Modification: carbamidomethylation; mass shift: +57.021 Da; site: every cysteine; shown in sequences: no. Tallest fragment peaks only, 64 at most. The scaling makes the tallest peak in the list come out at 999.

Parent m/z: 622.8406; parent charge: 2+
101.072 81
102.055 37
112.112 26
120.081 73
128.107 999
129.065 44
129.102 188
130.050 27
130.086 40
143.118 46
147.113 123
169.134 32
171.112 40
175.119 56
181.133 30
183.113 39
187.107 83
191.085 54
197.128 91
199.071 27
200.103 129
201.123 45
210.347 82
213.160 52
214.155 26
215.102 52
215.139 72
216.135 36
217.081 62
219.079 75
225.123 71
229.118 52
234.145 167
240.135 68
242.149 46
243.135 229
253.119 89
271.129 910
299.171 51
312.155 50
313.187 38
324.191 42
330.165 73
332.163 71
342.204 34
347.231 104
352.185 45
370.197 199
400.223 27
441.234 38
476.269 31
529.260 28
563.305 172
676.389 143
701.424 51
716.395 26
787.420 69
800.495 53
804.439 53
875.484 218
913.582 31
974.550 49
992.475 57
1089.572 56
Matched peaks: 101.072 is Q immonium; 102.055 is E immonium; 128.107 is a1; 129.102 is y1-18; 130.086 is y1-17; 143.118 is internal VA-28; 147.113 is y1; 171.112 is internal VA; 183.113 is internal IS-18; 187.107 is internal DV-28; 199.071 is internal SE-18; 200.103 is internal AQ; 201.123 is internal IS; 214.155 is internal QI-28; 215.102 is internal DV; 216.135 is y2-18; 217.081 is internal SE; 234.145 is y2; 242.149 is internal QI; 243.135 is a2; 253.119 is b2-18; 271.129 is b2; 299.171 is internal VAQ; 312.155 is internal ISE-18; 313.187 is internal AQI; 330.165 is internal ISE; 342.204 is a3; 347.231 is y3; 352.185 is b3-18; 370.197 is b3; 441.234 is b4; 476.269 is y4; 563.305 is y5; 676.389 is y6; 787.420 is y7-17; 804.439 is y7; 875.484 is y8; 974.550 is y9; 1089.572 is y10
Rank 1: [Acetyl]-LDVAQISEISK, medium, 80%; alternatively other, very low, 20%
Neutral mass: 1243.667 Da

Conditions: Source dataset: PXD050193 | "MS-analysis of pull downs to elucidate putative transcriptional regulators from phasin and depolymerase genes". The sample derives from Cupriavidus necator H16. Promoter pull-down assays with crude protein extracts of a Ralstonia eutropha (Cupriavidus necator) H16-derived PHA copolymer-producing strain were used to find putative transcriptional regulators of the phasin gene phaP1 and the depolymerase genes phaZ3 and phaZ5. Extracts came from the growth phase (24 h, basal PHA) and the PHA-accumulation phase (72 h) on canola oil. The sample: strain: Re2058/pCB113 (derived from H16); material: promoter pull-down eluate from crude protein extract; medium: mineral salts medium with canola oil and urea; treatment: promoter DNA pull-down. Protease used: trypsin. Mass spectrometer used: Q Exactive HF. Fragment m/z values are singly charged equivalents where a charge could be assigned, and as recorded otherwise.